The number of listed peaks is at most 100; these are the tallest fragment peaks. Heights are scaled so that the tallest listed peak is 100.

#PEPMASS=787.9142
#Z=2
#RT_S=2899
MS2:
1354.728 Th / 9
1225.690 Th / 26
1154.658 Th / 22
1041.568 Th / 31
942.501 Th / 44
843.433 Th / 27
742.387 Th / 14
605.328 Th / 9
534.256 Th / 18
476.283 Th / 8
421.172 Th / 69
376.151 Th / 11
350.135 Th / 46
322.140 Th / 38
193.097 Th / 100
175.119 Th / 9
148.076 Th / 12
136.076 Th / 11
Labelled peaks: 136.08 is immonium Y | 175.12 is y1 | 193.10 is a1 | 322.14 is a2 | 350.14 is b2 | 421.17 is b3 | 476.28 is y4 | 534.26 is b4 | 605.33 is y5 | 742.39 is y6 | 843.43 is y7 | 942.50 is y8 | 1041.57 is y9 | 1154.66 is y10 | 1225.69 is y11 | 1354.73 is y12
Best candidate: [+57.0215]-YEALVVTHESTIR - more likely than not
Precursor neutral mass: 1573.814 Da

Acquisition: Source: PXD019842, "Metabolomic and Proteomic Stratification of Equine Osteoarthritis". Sample from Equus caballus. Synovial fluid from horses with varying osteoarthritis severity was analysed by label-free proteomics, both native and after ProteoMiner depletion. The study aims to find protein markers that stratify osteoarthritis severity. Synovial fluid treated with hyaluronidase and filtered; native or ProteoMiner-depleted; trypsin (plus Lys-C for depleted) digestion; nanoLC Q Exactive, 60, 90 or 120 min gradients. The proteins had been digested by trypsin. Data were collected on Q Exactive.